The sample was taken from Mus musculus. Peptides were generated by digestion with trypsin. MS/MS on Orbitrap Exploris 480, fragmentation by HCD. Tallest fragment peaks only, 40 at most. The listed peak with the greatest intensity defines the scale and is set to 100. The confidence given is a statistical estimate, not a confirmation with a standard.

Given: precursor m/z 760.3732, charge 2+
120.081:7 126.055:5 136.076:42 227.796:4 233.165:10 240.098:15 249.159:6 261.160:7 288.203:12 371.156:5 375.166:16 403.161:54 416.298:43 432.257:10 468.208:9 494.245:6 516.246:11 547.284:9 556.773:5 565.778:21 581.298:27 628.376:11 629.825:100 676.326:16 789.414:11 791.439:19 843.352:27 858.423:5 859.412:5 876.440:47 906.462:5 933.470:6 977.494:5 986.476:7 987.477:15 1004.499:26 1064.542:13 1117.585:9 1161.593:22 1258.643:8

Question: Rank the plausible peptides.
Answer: [Gln->pyro-Glu]-QQYLQSIEDREK
P(correct): 0.99

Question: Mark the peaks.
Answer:
136.076	imm Y
240.098	b2
375.166	a3
403.161	b3
432.257	y3
494.245	y8-NH3^2
516.246	b4
547.284	y4
676.326	y5
789.414	y6
858.423	y7-H2O
859.412	y7-NH3
876.440	y7
987.477	y8-NH3
1004.499	y8
1117.585	y9
Apparently also in the isolation window: LFPPSADYPDLRK, 2+, precursor 759.90. Ions: b2 261.160, y3 416.298, y5 628.376, y6 791.439, y9 1064.542, y10 1161.593, y11 1258.643